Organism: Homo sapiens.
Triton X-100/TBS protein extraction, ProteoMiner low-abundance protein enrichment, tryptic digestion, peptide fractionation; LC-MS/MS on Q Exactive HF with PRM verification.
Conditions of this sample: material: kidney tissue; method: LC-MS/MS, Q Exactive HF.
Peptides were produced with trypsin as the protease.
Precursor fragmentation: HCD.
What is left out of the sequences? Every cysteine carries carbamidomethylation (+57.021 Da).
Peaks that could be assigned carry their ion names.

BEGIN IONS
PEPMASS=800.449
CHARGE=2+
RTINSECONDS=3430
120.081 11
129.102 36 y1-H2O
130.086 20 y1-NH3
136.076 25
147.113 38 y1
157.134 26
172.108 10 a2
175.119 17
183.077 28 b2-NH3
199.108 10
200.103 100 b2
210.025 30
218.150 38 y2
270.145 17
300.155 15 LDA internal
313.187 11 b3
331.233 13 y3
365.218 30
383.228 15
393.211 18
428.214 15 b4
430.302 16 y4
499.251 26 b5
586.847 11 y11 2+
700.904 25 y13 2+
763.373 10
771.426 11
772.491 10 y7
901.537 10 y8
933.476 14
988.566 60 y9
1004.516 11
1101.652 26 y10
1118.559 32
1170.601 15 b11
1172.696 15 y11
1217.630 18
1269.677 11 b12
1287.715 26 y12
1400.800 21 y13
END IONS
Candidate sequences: {"AQLDAISEKVDVIAK": "high, 99%"}
Modified residues: none
Theoretical neutral mass: 1598.8879 Da
Intensity explained: 67%
Cleavages seen: 11 of 14
Species: Homo sapiens
Neutral mass: 1598.883 Da
Residues whose order the peaks leave open: A1-Q2, K9-D11